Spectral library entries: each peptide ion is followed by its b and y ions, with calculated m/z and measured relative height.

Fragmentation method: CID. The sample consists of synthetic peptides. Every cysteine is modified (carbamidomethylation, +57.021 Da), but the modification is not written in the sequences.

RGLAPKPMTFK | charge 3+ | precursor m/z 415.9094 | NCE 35
147.113;41 y_1
164.111;1 b_3²⁺
198.118;1 y_3²⁺
199.629;3 b_4²⁺
214.130;2 b_2
248.156;21 b_5²⁺
263.638;5 y_4²⁺
294.181;21 y_2
312.165;562 y_5²⁺
312.203;562 b_6²⁺
327.214;51 b_3
360.729;41 b_7²⁺
376.212;7 y_6²⁺
395.229;62 y_3
398.251;855 b_4
424.739;31 y_7²⁺
426.250;14 b_8²⁺
460.257;10 y_8²⁺
476.773;52 b_9²⁺
495.304;102 b_5
526.269;56 y_4
545.310;11 y_10²⁺
550.308;126 b_10²⁺
623.322;1000 y_5
623.399;1000 b_6
720.452;1 b_7
751.417;14 y_6
848.470;10 y_7
851.492;1 b_8
919.507;1 y_8
1032.591;1 y_9
1089.613;1 y_10

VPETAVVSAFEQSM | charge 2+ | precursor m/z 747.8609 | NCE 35
237.090;89 y_2
326.171;36 b_3
365.149;68 y_3
427.219;11 b_4
494.192;120 y_4
498.256;110 b_5
597.324;438 b_6
641.260;1000 y_5
696.393;961 b_7
712.297;212 y_6
783.425;99 b_8
799.329;837 y_7
854.462;350 b_9
898.398;385 y_8
997.466;151 y_9
1001.530;316 b_10
1068.503;54 y_10
1130.573;168 b_11
1169.551;23 y_11
1258.631;224 b_12
1298.593;3 y_12
1345.663;23 b_13

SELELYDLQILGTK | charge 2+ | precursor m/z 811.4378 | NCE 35
248.160;19 y_2
305.182;298 y_3
330.166;87 b_3
418.266;176 y_4
444.263;1 y_8²⁺
459.209;148 b_4
531.350;214 y_5
572.293;252 b_5
582.337;20 y_10²⁺
646.858;15 y_11²⁺
659.409;297 y_6
703.401;239 y_12²⁺
735.356;248 b_6
772.493;181 y_7
850.383;103 b_7
887.520;637 y_8
963.467;185 b_8
1050.583;1000 y_9
1091.526;150 b_9
1163.667;381 y_10
1204.610;222 b_10
1292.710;157 y_11
1317.694;451 b_11
1374.715;42 b_12
1405.794;32 y_12
1475.763;57 b_13

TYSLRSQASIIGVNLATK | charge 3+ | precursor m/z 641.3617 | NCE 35
248.160;82 y_2
265.118;28 b_2
311.171;11 b_5²⁺
319.198;34 y_3
323.200;4 y_6²⁺
351.711;7 y_7²⁺
352.150;13 b_3
408.253;180 y_8²⁺
418.717;26 b_7²⁺
432.282;68 y_4
454.235;74 b_8²⁺
464.795;61 y_9²⁺
465.234;24 b_4
497.751;69 b_9²⁺
508.311;35 y_10²⁺
546.325;216 y_5
554.293;573 b_10²⁺
607.859;13 y_12²⁺
610.835;913 b_11²⁺
621.336;40 b_5
645.393;14 y_6
651.375;12 y_13²⁺
688.880;73 b_13²⁺
702.414;1000 y_7
708.367;14 b_6
729.425;19 y_14²⁺
745.902;60 b_14²⁺
785.967;46 y_15²⁺
802.444;80 b_15²⁺
815.499;545 y_8
829.483;208 y_16²⁺
836.426;19 b_7
837.962;449 b_16²⁺
888.486;129 b_17²⁺
907.463;23 b_8
911.015;11 y_17²⁺
928.583;46 y_9
994.495;41 b_9
1015.615;27 y_10
1086.652;8 y_11
1107.579;141 b_10
1214.710;1 y_12
1220.663;6 b_11
1277.685;5 b_12
1376.753;4 b_13

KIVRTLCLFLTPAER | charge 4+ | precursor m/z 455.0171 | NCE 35
171.131;1 b_3²⁺
175.119;25 y_1
188.103;1 y_3²⁺
200.139;1 b_5³⁺
236.629;575 y_4²⁺
237.834;15 b_6³⁺
242.186;3 b_2
287.153;83 y_5²⁺
291.178;3 b_7³⁺
304.162;34 y_2
328.872;2 b_8³⁺
341.255;3 b_3
343.695;11 y_6²⁺
356.247;4 b_6²⁺
375.199;98 y_3
377.895;46 b_9³⁺
415.590;130 b_10³⁺
417.229;5 y_7²⁺
436.263;50 b_7²⁺
449.272;22 b_11³⁺
472.251;747 y_4
481.623;6 b_12³⁺
492.805;39 b_8²⁺
492.938;39 y_12³⁺
497.356;2 b_4
505.302;16 b_13³⁺
525.961;3 y_13³⁺
548.316;7 b_14³⁺
553.787;19 y_9²⁺
563.655;8 y_14³⁺
566.339;278 b_9²⁺
573.299;64 y_5
610.329;10 y_10²⁺
622.881;1000 b_10²⁺
673.405;787 b_11²⁺
686.383;14 y_6
711.488;2 b_6
757.450;2 b_13²⁺
788.437;1 y_13²⁺
833.452;1 y_7
871.518;1 b_7
984.602;1 b_8

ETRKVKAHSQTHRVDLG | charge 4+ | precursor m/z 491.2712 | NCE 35
189.123;39 y_2
194.103;3 b_3²⁺
205.459;1 b_5³⁺
232.798;8 y_6³⁺
248.157;4 b_6³⁺
258.150;6 b_4²⁺
280.164;1 y_5²⁺
304.150;5 y_3
307.685;31 b_5²⁺
309.167;2 y_8³⁺
317.523;11 b_8³⁺
346.533;78 b_9³⁺
348.693;50 y_6²⁺
371.732;151 b_6²⁺
387.199;17 b_3
389.219;200 b_10³⁺
399.217;84 y_7²⁺
407.251;65 b_7²⁺
407.543;65 y_11³⁺
422.902;119 b_11³⁺
450.241;101 y_12³⁺
468.588;195 b_12³⁺
475.780;369 b_8²⁺
483.264;165 y_13³⁺
506.762;119 y_9²⁺
515.294;95 b_4
519.296;84 b_9²⁺
520.622;128 b_13³⁺
525.962;52 y_14³⁺
553.645;89 b_14³⁺
559.320;136 y_5
575.292;144 y_10²⁺
577.996;34 y_15³⁺
583.325;74 b_10²⁺
591.987;1000 b_15³⁺
610.810;313 y_11²⁺
611.678;49 y_16³⁺
614.362;68 b_5
629.682;557 b_16³⁺
633.849;57 b_11²⁺
674.858;71 y_12²⁺
696.379;151 y_6
724.392;31 y_13²⁺
742.457;19 b_6
780.429;7 b_13²⁺
788.439;10 y_14²⁺
797.426;140 y_7
813.494;9 b_7
829.964;2 b_14²⁺
887.477;4 b_15²⁺
925.485;7 y_8
950.553;2 b_8
1012.517;13 y_9
1165.644;1 b_10

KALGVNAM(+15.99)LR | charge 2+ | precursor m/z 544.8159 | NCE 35
175.119;57 y_1
200.139;66 b_2
288.203;120 y_2
313.223;153 b_3
360.197;13 y_6²⁺
370.245;52 b_4
388.708;20 y_7²⁺
435.238;57 y_3
445.250;56 y_8²⁺
469.313;262 b_5
480.768;69 y_9²⁺
506.276;239 y_4
583.356;25 b_6
620.318;528 y_5
654.393;70 b_7
719.387;242 y_6
776.408;849 y_7
801.429;81 b_8
889.492;862 y_8
914.513;63 b_9
960.530;1000 y_9

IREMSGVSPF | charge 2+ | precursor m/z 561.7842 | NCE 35
166.086;13 y_1
263.139;713 y_2
270.192;16 b_2
309.157;1 b_5²⁺
350.171;722 y_3
387.202;3 b_7²⁺
399.235;6 b_3
430.718;23 b_8²⁺
449.239;6 y_4
479.245;76 b_9²⁺
505.242;8 y_9²⁺
506.261;20 y_5
530.276;58 b_4
593.293;36 y_6
617.308;35 b_5
674.329;10 b_6
724.333;6 y_7
773.397;938 b_7
853.376;36 y_8
860.429;1000 b_8
957.482;3 b_9
1009.477;3 y_9

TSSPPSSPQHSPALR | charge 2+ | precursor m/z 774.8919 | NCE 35
276.119;9 b_3
288.203;8 y_2
373.172;27 b_4
453.251;21 y_8²⁺
456.293;77 y_4
470.225;36 b_5
496.767;7 y_9²⁺
540.283;38 y_10²⁺
543.325;76 y_5
557.257;16 b_6
588.810;52 y_11²⁺
637.336;1000 y_12²⁺
644.289;69 b_7
680.384;78 y_6
680.852;196 y_13²⁺
724.368;54 y_14²⁺
741.341;46 b_8
869.400;17 b_9
905.495;157 y_8
992.527;75 y_9
1006.459;54 b_10
1079.559;18 y_10
1093.491;62 b_11
1176.612;59 y_11
1273.665;11 y_12
1374.665;5 b_14

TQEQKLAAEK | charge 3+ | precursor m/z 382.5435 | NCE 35
147.113;53 y_1
174.100;5 y_3²⁺
209.618;22 y_4²⁺
230.114;336 b_2
266.160;141 y_5²⁺
276.155;28 y_2
308.158;37 b_5²⁺
330.208;76 y_6²⁺
347.193;369 y_3
359.156;137 b_3
364.701;341 b_6²⁺
394.237;156 y_7²⁺
400.219;45 b_7²⁺
418.230;427 y_4
435.738;14 b_8²⁺
458.759;1000 y_8²⁺
487.215;64 b_4
500.259;72 b_9²⁺
522.788;366 y_9²⁺
531.314;164 y_5
615.310;91 b_5
659.409;18 y_6
728.394;13 b_6
787.467;3 y_7
799.431;9 b_7
870.468;9 b_8

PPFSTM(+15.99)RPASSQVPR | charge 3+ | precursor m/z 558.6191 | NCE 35
175.119;9 y_1
186.124;4 y_3²⁺
195.113;14 b_2
272.172;25 y_2
293.669;1 y_5²⁺
342.181;27 b_3
371.240;19 y_3
417.202;90 b_7²⁺
421.230;12 y_8²⁺
429.213;16 b_4
465.729;10 b_8²⁺
499.281;52 y_9²⁺
499.299;52 y_4
501.247;17 b_9²⁺
530.261;25 b_5
544.763;9 b_10²⁺
572.798;19 y_10²⁺
586.331;15 y_5
588.279;8 b_11²⁺
623.322;92 y_11²⁺
652.309;26 b_12²⁺
666.838;388 y_12²⁺
673.363;33 y_6
677.296;5 b_6
701.843;74 b_13²⁺
740.372;526 y_13²⁺
744.400;9 y_7
750.369;10 b_14²⁺
788.899;1000 y_14²⁺
833.397;4 b_7
841.453;94 y_8
930.450;1 b_8
997.554;1 y_9

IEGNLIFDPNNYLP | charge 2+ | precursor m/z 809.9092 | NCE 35
229.155;7 y_2
243.134;76 b_2
300.155;87 b_3
392.218;21 y_3
414.198;27 b_4
506.261;43 y_4
620.304;105 y_5
640.366;33 b_6
717.357;152 y_6
787.435;1000 b_7
902.462;30 b_8
979.452;32 y_8
999.515;30 b_9
1092.536;6 y_9
1113.557;24 b_10
1205.620;18 y_10
1227.600;15 b_11
1319.663;29 y_11
1376.684;177 y_12
1390.664;127 b_12
1503.748;38 b_13

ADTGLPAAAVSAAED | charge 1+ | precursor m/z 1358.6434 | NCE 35
405.162;5 y_4
458.225;21 b_5
492.194;12 y_5
555.277;12 b_6
591.262;18 y_6
626.314;26 b_7
662.299;39 y_7
697.352;143 b_8
733.336;49 y_8
768.389;426 b_9
804.373;5 y_9
867.457;594 b_10
901.426;1000 y_10
954.489;237 b_11
1014.510;53 y_11
1025.526;535 b_12
1071.532;68 y_12
1096.563;726 b_13
1172.579;82 y_13
1225.606;913 b_14
1287.606;9 y_14